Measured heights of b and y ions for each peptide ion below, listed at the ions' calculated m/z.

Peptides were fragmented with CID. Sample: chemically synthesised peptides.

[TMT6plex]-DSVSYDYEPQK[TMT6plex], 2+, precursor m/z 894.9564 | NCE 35
{345.197, 120} [b1+]; {376.276, 220} [y1+]; {432.229, 150} [b2+]; {504.334, 40} [y2+]; {531.298, 150} [b3+]; {601.387, 999} [y3+]; {618.330, 130} [b4+]; {730.430, 90} [y4+]
{781.393, 100} [b5+]; {896.420, 60} [b6+]; {1008.520, 120} [y6+]; {1059.483, 130} [b7+]; {1171.583, 80} [y7+]; {1188.526, 559} [b8+]; {1258.615, 170} [y8+]; {1357.684, 40} [y9+]
{1413.637, 40} [b10+]; {1444.716, 80} [y10+]

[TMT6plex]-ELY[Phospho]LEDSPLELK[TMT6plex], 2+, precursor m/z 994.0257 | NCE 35
{359.213, 110} [b1+]; {376.276, 200} [y1+]; {472.297, 80} [b2+]; {489.360, 180} [y2+]; {515.803, 130} [y7++]; {618.402, 100} [y3+]; {636.866, 20} [y9++]; {715.327, 220} [b3+]
{731.486, 40} [y4+]; {758.381, 20} [y10++]; {814.923, 30} [y11++]; {828.411, 490} [b4+]; {915.571, 999} [y6+]; {957.453, 260} [b5+]; {1030.598, 140} [y7+]; {1072.480, 869} [b6+]
{1159.512, 230} [b7+]; {1256.565, 20} [b8+]; {1272.725, 100} [y9+]; {1369.649, 50} [b9+]; {1498.692, 100} [b10+]; {1515.755, 50} [y10+]; {1611.776, 120} [b11+]; {1628.839, 80} [y11+]

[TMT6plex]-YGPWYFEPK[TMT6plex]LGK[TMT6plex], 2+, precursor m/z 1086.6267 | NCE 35
{376.276, 20} [y1+]; {393.234, 90} [b1+]; {433.297, 70} [y2+]; {450.255, 80} [b2+]; {546.381, 50} [y3+]; {547.308, 10} [b3+]; {638.905, 10} [y7++]; {720.437, 30} [y8++]
{733.387, 110} [b4+]; {813.940, 90} [b9++]; {862.003, 140} [y10++]; {870.482, 90} [b10++]; {890.514, 320} [y11++]; {896.450, 200} [b5+]; {898.992, 40} [b11++]; {903.639, 30} [y4+]
{1000.692, 999} [y5+]; {1043.519, 200} [b6+]; {1129.734, 190} [y6+]; {1172.561, 639} [b7+]; {1269.614, 20} [b8+]; {1276.803, 300} [y7+]; {1439.866, 180} [y8+]; {1625.946, 30} [y9+]
{1626.872, 80} [b9+]; {1722.998, 110} [y10+]; {1739.956, 70} [b10+]; {1780.020, 190} [y11+]; {1796.978, 30} [b11+]

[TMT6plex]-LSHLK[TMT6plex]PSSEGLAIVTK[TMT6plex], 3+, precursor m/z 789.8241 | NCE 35
{343.254, 240} [b1+]; {345.242, 20} [y4++]; {376.276, 470} [y1+]; {430.286, 160} [b2+]; {477.323, 500} [y2+]; {519.347, 949} [b5++]; {530.334, 20} [y8++]; {567.345, 200} [b3+]
{573.850, 20} [y9++]; {576.392, 709} [y3+]; {611.390, 80} [b7++]; {617.366, 50} [y10++]; {654.906, 70} [b8++]; {665.893, 80} [y11++]; {680.429, 210} [b4+]; {689.476, 629} [y4+]
{719.427, 719} [b9++]; {747.938, 420} [b10++]; {760.513, 599} [y5+]; {804.480, 749} [b11++]; {839.998, 959} [b12++]; {844.522, 390} [y12++]; {873.597, 150} [y6+]; {896.540, 999} [b13++]
{901.064, 210} [y13++]; {930.619, 320} [y7+]; {946.074, 629} [b14++]; {969.593, 280} [y14++]; {996.598, 200} [b15++]; {1013.109, 529} [y15++]; {1037.687, 180} [b5+]; {1059.661, 90} [y8+]
{1146.693, 50} [y9+]; {1221.772, 30} [b7+]; {1233.725, 30} [y10+]; {1330.778, 420} [y11+]; {1437.847, 20} [b9+]; {1688.036, 10} [y12+]

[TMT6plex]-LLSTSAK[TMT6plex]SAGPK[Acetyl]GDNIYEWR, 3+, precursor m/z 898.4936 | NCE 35
{327.156, 10} [y4++]; {343.254, 180} [b1+]; {361.198, 320} [y2+]; {440.719, 20} [y6++]; {456.338, 160} [b2+]; {490.241, 50} [y3+]; {543.370, 90} [b3+]; {580.376, 220} [b7++]
{611.796, 20} [y9++]; {623.892, 250} [b8++]; {644.418, 100} [b4+]; {653.304, 100} [y4+]; {659.411, 290} [b9++]; {660.323, 150} [y10++]; {687.922, 340} [b10++]; {688.833, 110} [y11++]
{724.352, 30} [y12++]; {731.450, 80} [b5+]; {736.448, 40} [b11++]; {766.388, 60} [y5+]; {767.868, 80} [y13++]; {802.487, 80} [b6+]; {821.501, 310} [b12++]; {850.011, 80} [b13++]
{880.431, 609} [y6+]; {907.525, 999} [b14++]; {946.497, 120} [y14++]; {964.546, 280} [b15++]; {982.015, 70} [y15++]; {995.458, 50} [y7+]; {1021.088, 280} [b16++]; {1025.531, 90} [y16++]
{1052.480, 250} [y8+]; {1076.055, 170} [y17++]; {1102.620, 170} [b17++]; {1119.571, 240} [y18++]; {1159.745, 150} [b7+]; {1167.141, 629} [b18++]; {1176.113, 350} [y19++]; {1222.585, 50} [y9+]
{1246.777, 90} [b8+]; {1260.181, 210} [b19++]; {1317.814, 90} [b9+]; {1319.638, 180} [y10+]; {1374.836, 90} [b10+]; {1376.659, 320} [y11+]; {1447.696, 110} [y12+]; {1471.888, 40} [b11+]
{1534.729, 160} [y13+]; {1641.994, 30} [b12+]

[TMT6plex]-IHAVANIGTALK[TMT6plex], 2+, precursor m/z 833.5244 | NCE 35
{343.254, 338} [b1+]; {376.276, 455} [y1+]; {416.279, 44} [y6++]; {418.253, 29} [b6++]; {473.300, 29} [y7++]; {474.795, 29} [b7++]; {480.313, 367} [b2+]; {489.360, 294} [y2+]
{508.819, 29} [y8++]; {551.350, 543} [b3+]; {553.830, 15} [b9++]; {560.397, 176} [y3+]; {589.348, 44} [b10++]; {650.419, 661} [b4+]; {661.445, 220} [y4+]; {662.401, 279} [y11++]
{718.466, 999} [y5+]; {721.456, 338} [b5+]; {835.499, 88} [b6+]; {945.593, 338} [y7+]; {948.583, 338} [b7+]; {1005.604, 103} [b8+]; {1016.630, 691} [y8+]; {1106.652, 59} [b9+]
{1115.699, 514} [y9+]; {1177.689, 147} [b10+]; {1186.736, 485} [y10+]; {1290.773, 191} [b11+]; {1323.795, 470} [y11+]

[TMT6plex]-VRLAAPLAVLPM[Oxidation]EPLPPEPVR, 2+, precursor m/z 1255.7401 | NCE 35
{371.240, 113} [y3+]; {485.340, 81} [b2+]; {598.424, 32} [b3+]; {617.416, 32} [b10++]; {669.461, 48} [b4+]; {694.388, 242} [y6+]; {739.460, 48} [b12++]; {740.498, 129} [b5+]
{780.926, 16} [y14++]; {807.472, 16} [y7+]; {837.551, 32} [b6+]; {852.508, 16} [b14++]; {885.995, 48} [y16++]; {904.525, 999} [y8+]; {909.050, 48} [b15++]; {950.635, 48} [b7+]
{957.576, 193} [b16++]; {1021.672, 113} [b8+]; {1033.568, 113} [y9+]; {1070.624, 48} [b18++]; {1091.625, 32} [y20++]; {1120.740, 161} [b9+]; {1168.684, 145} [b20++]; {1180.603, 161} [y10+]
{1233.824, 677} [b10+]; {1277.656, 81} [y11+]; {1330.877, 16} [b11+]; {1390.740, 81} [y12+]; {1477.913, 97} [b12+]; {1489.808, 97} [y13+]; {1560.845, 16} [y14+]; {1606.955, 435} [b13+]
{1770.982, 145} [y16+]; {1817.092, 177} [b15+]; {1842.019, 32} [y17+]; {1914.145, 48} [b16+]